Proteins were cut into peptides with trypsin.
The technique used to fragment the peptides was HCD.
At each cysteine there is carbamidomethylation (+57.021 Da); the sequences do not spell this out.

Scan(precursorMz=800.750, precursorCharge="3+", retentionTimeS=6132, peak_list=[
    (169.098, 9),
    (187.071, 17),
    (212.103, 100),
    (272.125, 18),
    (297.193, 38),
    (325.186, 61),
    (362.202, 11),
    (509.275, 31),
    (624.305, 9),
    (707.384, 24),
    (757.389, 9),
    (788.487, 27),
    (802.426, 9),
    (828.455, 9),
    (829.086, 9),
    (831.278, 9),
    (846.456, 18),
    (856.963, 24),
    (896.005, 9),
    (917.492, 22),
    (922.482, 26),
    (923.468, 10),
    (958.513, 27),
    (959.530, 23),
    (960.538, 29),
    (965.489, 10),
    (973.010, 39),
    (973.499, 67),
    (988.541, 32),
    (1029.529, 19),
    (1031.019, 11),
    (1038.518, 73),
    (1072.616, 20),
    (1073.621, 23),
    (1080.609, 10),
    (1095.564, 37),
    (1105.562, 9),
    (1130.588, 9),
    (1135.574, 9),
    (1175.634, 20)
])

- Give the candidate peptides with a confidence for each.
    (carb)-PAIMTMLADHAARQLLDFSQK (90%)

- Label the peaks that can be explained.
  187.071 -> internal AD; 212.103 -> b2; 297.193 -> a3; 325.186 -> b3; 362.202 -> y3; 509.275 -> y4; 624.305 -> y5; 707.384 -> y12(2+); 856.963 -> y15(2+); 922.482 -> y16(2+); 973.010 -> y17(2+); 1029.529 -> y18-H2O(2+); 1038.518 -> y18(2+); 1130.588 -> y20(2+)

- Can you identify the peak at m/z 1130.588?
  m/z 1130.588 is assigned as y20(2+), that is, the last 20 residues (AIMTMLADHAARQLLDFSQK), charge 2+.

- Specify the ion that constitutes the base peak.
  The annotation at m/z 212.103 is b2, which stands for the first 2 residues (PA), charge 1+.

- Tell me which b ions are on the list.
  b2 and b3.